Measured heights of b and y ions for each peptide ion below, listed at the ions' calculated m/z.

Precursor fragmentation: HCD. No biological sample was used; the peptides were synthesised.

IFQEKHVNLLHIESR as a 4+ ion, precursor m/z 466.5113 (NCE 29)
175.119|2 y1,252.642|2 y4++
261.160|6 b2,262.151|10 y2
321.172|16 y5++,377.714|3 y6++
391.194|10 y3,406.563|5 y10+++
434.256|2 y7++,449.261|3 y11+++
453.923|1 b11+++,491.277|7 y8++
492.276|6 y12+++,498.767|6 b8++
504.278|19 y4,534.962|19 y13+++
540.812|7 y9++,555.309|6 b9++
583.985|100 y14+++,609.341|17 y10++
611.851|1 b10++,641.337|24 y5
673.389|6 y11++,680.380|4 b11++
737.910|9 y12++,754.421|6 y6
867.505|2 y7,981.548|3 y8
996.526|1 b8,1109.610|2 b9

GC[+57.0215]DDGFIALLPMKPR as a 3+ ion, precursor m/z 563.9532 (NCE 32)
175.119|3 y1,218.059|21 b2
272.172|6 y2,314.684|19 y5++
333.086|5 b3,371.226|4 y6++
400.267|3 y3,448.113|2 b4
463.286|7 y8++,519.828|10 y9++
531.307|4 y4,621.873|7 y11++
628.360|100 y5,652.203|2 b6
679.387|9 y12++,736.900|17 y13++
741.444|29 y6,765.287|2 b7
836.324|5 b8,854.528|22 y7
925.565|32 y8,1038.649|8 y9

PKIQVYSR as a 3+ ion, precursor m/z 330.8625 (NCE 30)
175.119|25 y1,213.111|3 y3++
226.155|13 b2,262.151|58 y2
339.239|8 b3,425.214|100 y3
447.264|5 y7++,467.298|5 b4
524.283|22 y4,566.366|1 b5
652.341|11 y5,765.425|5 y6

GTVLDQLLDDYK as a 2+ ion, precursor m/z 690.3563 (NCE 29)
147.113|22 y1,159.076|7 b2
258.145|23 b3,310.176|18 y2
371.229|9 b4,425.203|11 y3
540.230|25 y4,611.322|14 y10++
614.314|6 b6,653.314|31 y5
727.398|7 b7,766.398|21 y6
894.457|20 y7,1009.484|100 y8
1122.568|74 y9,1221.636|8 y10

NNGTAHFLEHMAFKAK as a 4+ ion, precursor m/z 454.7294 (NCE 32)
147.113|43 y1,218.150|42 y2
229.093|14 b2,278.155|3 y7+++
282.679|5 y5++,321.169|2 y8+++
346.245|20 y3,348.199|26 y6++
407.886|5 y10+++,416.729|45 y7++
453.573|48 y11+++,477.252|74 y12+++
481.250|18 y8++,493.313|45 y4
510.934|11 y13+++,529.942|21 y14+++
537.792|34 y9++,557.268|12 b15+++
564.350|100 y5,611.326|61 y10++
679.856|27 y11++,695.391|59 y6
715.374|13 y12++,832.450|14 y7
961.492|10 y8,984.453|3 b9
1074.576|7 y9,1221.645|5 y10

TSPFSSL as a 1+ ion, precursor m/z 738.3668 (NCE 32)
132.102|3 y1,189.087|2 b2
219.134|10 y2,306.166|12 y3
433.208|7 b4,453.234|8 y4
550.287|100 y5,637.319|4 y6

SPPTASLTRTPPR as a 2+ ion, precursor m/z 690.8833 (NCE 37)
175.119|75 y1,185.092|90 b2
282.145|15 b3,369.224|55 y3
454.230|10 b5,470.272|35 y4
598.841|35 y11++,647.367|100 y12++
911.495|20 b9,1012.542|10 b10
1196.675|35 y11

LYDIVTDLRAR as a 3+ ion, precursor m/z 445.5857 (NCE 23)
258.174|7 y4++,277.155|8 b2
366.212|2 y6++,392.182|4 b3
415.746|8 y7++,472.288|12 y8++
529.801|100 y9++,611.333|33 y10++

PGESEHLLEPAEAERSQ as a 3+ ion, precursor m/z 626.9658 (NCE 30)
147.076|33 y1,155.081|8 b2
234.108|5 y2,284.124|8 b3
319.132|44 b6++,375.674|60 b7++
390.210|8 y3,432.217|37 b8++
444.215|89 y8++,496.738|66 b9++
500.199|7 b5,508.736|2 y9++
519.252|13 y4,545.264|20 b10++
580.783|5 b11++,590.289|39 y5
637.258|46 b6,645.304|4 b12++
680.823|1 b13++,690.349|3 y12++
719.332|46 y6,750.342|28 b7
790.369|33 y7,798.387|2 y14++
823.394|1 b15++,862.908|2 y15++
863.426|18 b8,887.422|100 y8
891.419|12 y16++,992.468|34 b9
1016.464|22 y9,1129.548|13 y10
1160.558|2 b11,1242.632|2 y11

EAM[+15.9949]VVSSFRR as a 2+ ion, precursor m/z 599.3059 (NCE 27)
175.119|63 y1,201.087|8 b2
348.122|32 b3,376.214|6 y6++
425.748|12 y7++,447.191|12 b4
499.266|20 y8++,534.785|100 y9++
565.320|11 y4,652.353|25 y5
751.421|25 y6,850.489|9 y7
997.525|7 y8,1023.493|23 b9

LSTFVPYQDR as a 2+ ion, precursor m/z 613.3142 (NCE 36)
175.119|13 y1,201.123|4 b2
290.146|2 y2,302.171|2 b3
339.664|7 y5++,418.204|2 y3
581.268|4 y4,678.321|100 y5
777.389|18 y6,924.457|11 y7
1025.505|7 y8,1112.537|5 y9